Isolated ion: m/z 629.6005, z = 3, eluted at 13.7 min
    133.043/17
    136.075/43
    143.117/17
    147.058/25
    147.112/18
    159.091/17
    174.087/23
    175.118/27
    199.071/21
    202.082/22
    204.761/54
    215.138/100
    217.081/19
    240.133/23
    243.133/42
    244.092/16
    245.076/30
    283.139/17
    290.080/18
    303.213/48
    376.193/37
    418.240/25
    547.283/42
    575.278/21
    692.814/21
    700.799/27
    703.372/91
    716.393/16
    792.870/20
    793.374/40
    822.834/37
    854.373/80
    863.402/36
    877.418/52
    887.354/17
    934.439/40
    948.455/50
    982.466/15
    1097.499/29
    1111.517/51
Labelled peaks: 133.04 imm C(cam); 136.08 imm Y; 147.11 y1+; 215.14 a2+; 217.08 ED-CO internal; 243.13 b2+; 245.08 ED internal; 290.08 EC(cam) internal; 303.21 y2+; 418.24 y3+; 547.28 y4+; 700.80 y11++; 703.37 y6+; 822.83 y13++; 877.42 y7+; 887.35 y14++; 948.46 y8+; 1111.52 y9+
Potential peptides:
1. LEDEC(cam)EYAC(pam)GVEDRK, probability 90%
Mods: carbamidomethylation on C5 and propionamide on C9
Formula: C76H119N21O31S2
Calculated mass: 1885.7822 Da
Precursor error: -1.4 ppm
Intensity explained: 54%
Backbone bonds with an ion: 11 of 14
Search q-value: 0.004

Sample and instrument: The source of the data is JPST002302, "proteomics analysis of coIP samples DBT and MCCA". The sample material stems from Mus musculus. Digestion was done with trypsin. Which instrument and fragmentation? Q Exactive and HCD.